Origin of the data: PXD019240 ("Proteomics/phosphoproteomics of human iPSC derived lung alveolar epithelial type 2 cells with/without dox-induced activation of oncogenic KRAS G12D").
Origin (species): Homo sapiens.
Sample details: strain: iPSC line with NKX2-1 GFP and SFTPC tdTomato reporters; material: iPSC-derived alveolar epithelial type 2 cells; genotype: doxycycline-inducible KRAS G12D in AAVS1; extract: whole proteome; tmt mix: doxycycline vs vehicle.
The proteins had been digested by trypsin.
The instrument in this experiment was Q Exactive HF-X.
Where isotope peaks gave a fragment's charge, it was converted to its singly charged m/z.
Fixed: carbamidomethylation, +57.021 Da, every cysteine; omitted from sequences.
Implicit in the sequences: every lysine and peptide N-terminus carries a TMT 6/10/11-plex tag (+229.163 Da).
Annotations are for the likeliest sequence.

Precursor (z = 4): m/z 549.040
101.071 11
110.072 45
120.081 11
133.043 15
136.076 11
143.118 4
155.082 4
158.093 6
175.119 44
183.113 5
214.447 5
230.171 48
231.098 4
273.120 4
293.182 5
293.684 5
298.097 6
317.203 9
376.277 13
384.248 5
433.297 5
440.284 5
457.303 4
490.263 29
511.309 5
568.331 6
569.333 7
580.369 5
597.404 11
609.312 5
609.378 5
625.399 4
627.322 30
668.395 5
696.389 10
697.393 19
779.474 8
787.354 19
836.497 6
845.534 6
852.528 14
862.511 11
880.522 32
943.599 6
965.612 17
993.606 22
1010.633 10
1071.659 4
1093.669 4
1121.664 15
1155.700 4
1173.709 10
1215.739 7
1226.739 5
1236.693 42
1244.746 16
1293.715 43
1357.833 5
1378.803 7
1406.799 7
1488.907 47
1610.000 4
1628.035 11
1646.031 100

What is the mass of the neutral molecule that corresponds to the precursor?
2192.131 Da, obtained as 4 × (m/z − 1.00728).

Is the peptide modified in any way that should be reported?
Nope.

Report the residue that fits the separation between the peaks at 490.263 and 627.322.
Spacing 137.059 -> histidine (H), residue mass 137.059.

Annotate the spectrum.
{"y1": 175.119, "y4": 490.263, "y5": 627.322, "y6": 787.354, "b4": 625.399, "b6": 779.474, "b7": 880.522, "b8": 993.606, "b9": 1121.664, "b10": 1236.693, "b11": 1293.715, "b12": 1406.799, "y1-NH3": 158.093, "y2-NH3": 273.120, "y5-H2O": 609.312, "b2-NH3": 440.284, "b7-H2O": 862.511, "a4": 597.404, "a7": 852.528, "a8": 965.612, "a9": 1093.669, "a12": 1378.803, "int(PG)": 155.082, "int(CH)": 298.097, "immonium Q": 101.071, "immonium H": 110.072, "immonium C(cam)": 133.043, "intact tag": 230.171}

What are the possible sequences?
1. RAPAPGTLQDGLCHSLDR, 0.99

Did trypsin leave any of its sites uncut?
1 altogether: after R1.

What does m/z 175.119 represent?
You are looking at y1 at m/z 175.119, which corresponds to the last residue (R), charge 1+.